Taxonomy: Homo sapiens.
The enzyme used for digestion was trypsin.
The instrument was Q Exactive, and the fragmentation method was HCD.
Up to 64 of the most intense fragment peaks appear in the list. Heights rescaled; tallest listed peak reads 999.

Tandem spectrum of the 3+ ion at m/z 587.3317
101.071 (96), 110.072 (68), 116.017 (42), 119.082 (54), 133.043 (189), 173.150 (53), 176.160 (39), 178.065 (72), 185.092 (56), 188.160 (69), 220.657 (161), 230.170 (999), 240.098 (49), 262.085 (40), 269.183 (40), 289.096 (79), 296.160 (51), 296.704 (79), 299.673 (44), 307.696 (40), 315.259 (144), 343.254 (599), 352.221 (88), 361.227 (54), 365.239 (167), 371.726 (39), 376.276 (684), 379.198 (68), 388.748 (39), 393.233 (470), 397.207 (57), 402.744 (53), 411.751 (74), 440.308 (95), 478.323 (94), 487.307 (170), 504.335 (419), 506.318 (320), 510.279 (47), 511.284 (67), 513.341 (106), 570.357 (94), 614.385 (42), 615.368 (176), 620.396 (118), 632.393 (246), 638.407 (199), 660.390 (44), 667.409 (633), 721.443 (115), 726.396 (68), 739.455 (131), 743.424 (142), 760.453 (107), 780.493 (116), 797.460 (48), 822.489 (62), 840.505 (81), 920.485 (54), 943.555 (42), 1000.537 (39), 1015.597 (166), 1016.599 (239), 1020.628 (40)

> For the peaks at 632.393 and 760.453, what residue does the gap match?
With a residue mass of 128.059, glutamine (Q) matches the gap of 128.060.

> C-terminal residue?
Lysine [K].

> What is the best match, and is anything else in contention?
(tmt)-LPPTTTC(cam)QQQK(tmt)
Conf.: 99%

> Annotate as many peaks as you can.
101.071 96 imm Q
110.072 68 unknown
116.017 42 unknown
119.082 54 unknown
133.043 189 imm C(cam)
173.150 53 unknown
176.160 39 unknown
178.065 72 unknown
185.092 56 unknown
188.160 69 unknown
220.657 161 unknown
230.170 999 intact tag
240.098 49 unknown
262.085 40 unknown
269.183 40 unknown
289.096 79 unknown
296.160 51 int. PPT
296.704 79 unknown
299.673 44 unknown
307.696 40 unknown
315.259 144 a(1)+
343.254 599 b(1)+
352.221 88 unknown
361.227 54 unknown
365.239 167 unknown
371.726 39 unknown
376.276 684 y(1)+
379.198 68 unknown
388.748 39 unknown
393.233 470 unknown
397.207 57 int. PPTT
402.744 53 unknown
411.751 74 unknown
440.308 95 b(2)+
478.323 94 unknown
487.307 170 y(2)-NH3+
504.335 419 y(2)+
506.318 320 unknown
510.279 47 unknown
511.284 67 unknown
513.341 106 unknown
570.357 94 unknown
614.385 42 y(3)-H2O+
615.368 176 y(3)-NH3+
620.396 118 b(4)-H2O+
632.393 246 y(3)+
638.407 199 b(4)+
660.390 44 unknown
667.409 633 unknown
721.443 115 b(5)-H2O+
726.396 68 unknown
739.455 131 b(5)+
743.424 142 y(4)-NH3+
760.453 107 y(4)+
780.493 116 unknown
797.460 48 unknown
822.489 62 b(6)-H2O+
840.505 81 b(6)+
920.485 54 y(5)+
943.555 42 unknown
1000.537 39 b(7)+
1015.597 166 unknown
1016.599 239 unknown
1020.628 40 unknown

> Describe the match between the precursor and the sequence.
The calculated m/z comes out at 587.3307, for an error of +1.6 ppm.

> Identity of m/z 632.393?
The annotation at m/z 632.393 is y(3)+, which stands for the last 3 residues (QQK), charge 1+.

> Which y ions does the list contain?
y1, y2, y3, y4 and y5.